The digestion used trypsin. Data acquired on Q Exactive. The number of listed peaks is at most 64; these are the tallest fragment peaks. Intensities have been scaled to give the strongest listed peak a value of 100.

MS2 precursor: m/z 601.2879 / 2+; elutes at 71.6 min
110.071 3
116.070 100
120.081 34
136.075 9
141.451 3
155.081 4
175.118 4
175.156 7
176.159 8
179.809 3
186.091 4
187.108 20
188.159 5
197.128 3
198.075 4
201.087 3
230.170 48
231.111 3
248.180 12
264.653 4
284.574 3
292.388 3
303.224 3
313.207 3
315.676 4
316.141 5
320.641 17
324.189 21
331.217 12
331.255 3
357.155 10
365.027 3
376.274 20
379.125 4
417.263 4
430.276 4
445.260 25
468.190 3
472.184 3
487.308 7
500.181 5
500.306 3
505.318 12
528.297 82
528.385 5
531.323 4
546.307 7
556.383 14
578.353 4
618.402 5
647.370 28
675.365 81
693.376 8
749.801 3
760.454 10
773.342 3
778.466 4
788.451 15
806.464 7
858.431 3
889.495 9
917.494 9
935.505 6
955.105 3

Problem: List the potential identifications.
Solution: [TMT6plex]-TNT[Phospho]FLEAP
Confidence: high

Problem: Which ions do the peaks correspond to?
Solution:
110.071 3 unassigned
116.070 100 y1
120.081 34 imm. F
136.075 9 unassigned
141.451 3 unassigned
155.081 4 unassigned
175.118 4 unassigned
175.156 7 unassigned
176.159 8 unassigned
179.809 3 unassigned
186.091 4 unassigned
187.108 20 y2
188.159 5 unassigned
197.128 3 unassigned
198.075 4 unassigned
201.087 3 internal EA
230.170 48 intact tag
231.111 3 unassigned
248.180 12 unassigned
264.653 4 unassigned
284.574 3 unassigned
292.388 3 unassigned
303.224 3 a1
313.207 3 unassigned
315.676 4 unassigned
316.141 5 unassigned
320.641 17 unassigned
324.189 21 unassigned
331.217 12 b1
331.255 3 unassigned
357.155 10 unassigned
365.027 3 unassigned
376.274 20 unassigned
379.125 4 unassigned
417.263 4 a2
430.276 4 unassigned
445.260 25 b2
468.190 3 unassigned
472.184 3 unassigned
487.308 7 unassigned
500.181 5 unassigned
500.306 3 unassigned
505.318 12 unassigned
528.297 82 b3-H3PO4
528.385 5 unassigned
531.323 4 unassigned
546.307 7 unassigned
556.383 14 unassigned
578.353 4 unassigned
618.402 5 unassigned
647.370 28 unassigned
675.365 81 b4-H3PO4
693.376 8 unassigned
749.801 3 unassigned
760.454 10 unassigned
773.342 3 b4
778.466 4 unassigned
788.451 15 b5-H3PO4
806.464 7 unassigned
858.431 3 unassigned
889.495 9 unassigned
917.494 9 b6-H3PO4
935.505 6 unassigned
955.105 3 unassigned

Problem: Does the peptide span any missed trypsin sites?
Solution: Count: 0.

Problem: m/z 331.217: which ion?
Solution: m/z 331.217 = b1; the first residue (T), charge 1+.